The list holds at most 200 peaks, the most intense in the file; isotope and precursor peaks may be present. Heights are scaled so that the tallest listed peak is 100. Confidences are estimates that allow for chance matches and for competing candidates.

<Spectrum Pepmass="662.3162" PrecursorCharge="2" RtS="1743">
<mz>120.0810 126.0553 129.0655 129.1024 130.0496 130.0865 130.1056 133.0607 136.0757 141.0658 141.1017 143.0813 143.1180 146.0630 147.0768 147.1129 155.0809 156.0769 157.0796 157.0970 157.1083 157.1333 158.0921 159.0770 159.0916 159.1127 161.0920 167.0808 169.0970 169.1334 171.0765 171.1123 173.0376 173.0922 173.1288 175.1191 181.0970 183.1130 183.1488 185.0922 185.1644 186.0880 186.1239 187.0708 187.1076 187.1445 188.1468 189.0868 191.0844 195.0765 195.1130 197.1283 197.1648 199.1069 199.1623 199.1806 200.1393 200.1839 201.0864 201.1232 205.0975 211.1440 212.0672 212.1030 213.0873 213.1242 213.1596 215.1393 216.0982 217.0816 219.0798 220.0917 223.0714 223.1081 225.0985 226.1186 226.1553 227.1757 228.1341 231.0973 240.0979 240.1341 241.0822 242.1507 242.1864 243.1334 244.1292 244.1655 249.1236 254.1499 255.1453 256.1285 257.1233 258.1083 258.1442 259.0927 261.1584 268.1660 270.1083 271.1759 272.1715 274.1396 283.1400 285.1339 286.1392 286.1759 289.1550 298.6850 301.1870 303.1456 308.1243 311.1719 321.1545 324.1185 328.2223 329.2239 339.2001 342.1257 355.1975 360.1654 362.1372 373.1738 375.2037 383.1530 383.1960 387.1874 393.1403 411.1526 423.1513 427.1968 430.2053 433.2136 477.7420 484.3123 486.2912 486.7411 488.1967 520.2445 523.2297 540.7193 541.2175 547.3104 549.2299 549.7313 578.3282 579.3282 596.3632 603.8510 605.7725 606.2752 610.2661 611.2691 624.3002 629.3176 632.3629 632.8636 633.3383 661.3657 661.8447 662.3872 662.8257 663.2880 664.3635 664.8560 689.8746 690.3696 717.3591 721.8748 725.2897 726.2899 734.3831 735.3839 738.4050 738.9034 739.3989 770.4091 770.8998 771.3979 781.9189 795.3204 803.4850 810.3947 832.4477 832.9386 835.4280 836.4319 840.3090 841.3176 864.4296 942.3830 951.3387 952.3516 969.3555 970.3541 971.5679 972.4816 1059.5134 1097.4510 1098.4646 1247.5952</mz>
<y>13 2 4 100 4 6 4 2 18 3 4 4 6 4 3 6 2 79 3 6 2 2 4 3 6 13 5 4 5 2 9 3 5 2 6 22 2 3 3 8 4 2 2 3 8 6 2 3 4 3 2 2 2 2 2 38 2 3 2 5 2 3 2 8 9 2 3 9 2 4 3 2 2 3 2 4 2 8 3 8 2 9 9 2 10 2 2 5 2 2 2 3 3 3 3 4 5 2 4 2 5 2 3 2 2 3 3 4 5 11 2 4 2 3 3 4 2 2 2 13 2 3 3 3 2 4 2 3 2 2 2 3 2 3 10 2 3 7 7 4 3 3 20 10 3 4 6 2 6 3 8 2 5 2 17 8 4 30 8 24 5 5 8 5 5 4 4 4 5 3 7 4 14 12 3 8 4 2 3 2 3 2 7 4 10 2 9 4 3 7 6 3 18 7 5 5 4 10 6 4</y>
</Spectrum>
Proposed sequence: LLKEDDSYGFH [confident]
Formula: C60H86N14O20
Backbone bonds with an ion: 10 of 10
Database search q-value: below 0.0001
Protein: Na(+)/H(+) exchange regulatory cofactor NHE-RF3 (Pdzk1, Q9JIL4)
Residues: 381-391
Taxon: Mus musculus
Specificity: one end was not made by the enzyme
Fragment ions:
imm. F 120.08
imm. Y 136.08
y1 156.08
y1 iso1 157.08
a2 199.18
a2 iso1 200.18
b2 227.18
y2-H2O 285.13
y2 303.15
internal SYG 308.12
y3 360.17
internal KED 373.17
internal DSYG 423.15
b4 484.31
internal KEDD 488.20
y4 523.23
y9-NH3^2 540.72
y9-NH3^2 iso1 541.22
y9^2 549.23
y9^2 iso1 549.73
y10^2 605.77
y10^2 iso1 606.28
y5 610.27
y5 iso1 611.27
y6 725.29
y6 iso1 726.29
y7 840.31
y7 iso1 841.32
y8-H2O 951.34
y8 969.36
y8 iso1 970.35
y9 1097.45

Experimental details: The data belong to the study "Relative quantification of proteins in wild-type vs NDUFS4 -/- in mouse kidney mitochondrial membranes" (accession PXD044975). The sample was sourced from Mus musculus. Experimental condition: material: kidney mitochondrial membranes; genotype: wild type; health: healthy; time: age 4-5 weeks. Digested with trypsin. Acquisition details: instrument Q Exactive HF, fragmentation HCD.